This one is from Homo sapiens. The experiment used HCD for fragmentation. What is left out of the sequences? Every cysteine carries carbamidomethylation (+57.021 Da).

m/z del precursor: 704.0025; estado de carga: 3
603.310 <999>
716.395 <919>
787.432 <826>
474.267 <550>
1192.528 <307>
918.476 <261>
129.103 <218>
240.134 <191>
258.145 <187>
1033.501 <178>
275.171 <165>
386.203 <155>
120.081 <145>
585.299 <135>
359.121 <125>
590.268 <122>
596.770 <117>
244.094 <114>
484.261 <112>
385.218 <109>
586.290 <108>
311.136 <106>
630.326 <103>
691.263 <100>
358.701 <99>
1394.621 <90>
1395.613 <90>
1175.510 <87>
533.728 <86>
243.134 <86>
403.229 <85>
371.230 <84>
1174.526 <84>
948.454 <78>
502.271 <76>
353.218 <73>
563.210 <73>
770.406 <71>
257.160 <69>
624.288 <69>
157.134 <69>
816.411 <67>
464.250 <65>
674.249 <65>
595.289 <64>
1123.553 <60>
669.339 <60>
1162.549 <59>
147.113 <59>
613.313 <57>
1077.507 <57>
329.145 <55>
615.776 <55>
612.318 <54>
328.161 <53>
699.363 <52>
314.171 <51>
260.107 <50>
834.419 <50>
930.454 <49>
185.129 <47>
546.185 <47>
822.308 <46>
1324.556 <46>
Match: EKLMQGFNEDMAIEAQQK (prob. 0.99)
Mods: none
Calculated mass: 2108.9871 Da
Error: -0.7 ppm
Share of listed intensity explained: 89%
Bonds covered: 15 of 17
Stretches of unproven order: E1-K2, G6-F7
Peak assignments: 120.081 imm(F) | 129.103 y1-H2O | 147.113 y1 | 157.134 internal AI-CO | 185.129 internal AI | 240.134 b2-H2O | 243.134 internal IE | 244.094 internal NE | 257.160 y2-H2O | 258.145 b2 | 260.107 internal MQ | 275.171 y2 | 311.136 internal EAQ-H2O | 314.171 internal AIE | 328.161 internal AQQ | 329.145 internal EAQ | 353.218 b3-H2O | 358.701 y6²⁺ | 359.121 internal NED | 371.230 b3 | 385.218 y7-H2O²⁺ | 386.203 y3-NH3 | 403.229 y3 | 474.267 y4 | 484.261 b4-H2O | 502.271 b4 | 585.299 y5-H2O | 586.290 y5-NH3 | 596.770 b10²⁺ | 603.310 y5 | 612.318 b5-H2O | 630.326 b5 | 669.339 b6-H2O | 699.363 y6-NH3 | 716.395 y6 | 770.406 y7-NH3 | 787.432 y7 | 816.411 b7-H2O | 834.419 b7 | 918.476 y8 | 930.454 b8-H2O | 948.454 b8 | 1033.501 y9 | 1077.507 b9 | 1162.549 y10 | 1174.526 b10-H2O | 1175.510 b10-NH3 | 1192.528 b10 | 1394.621 b12 | 1395.613 b12 13C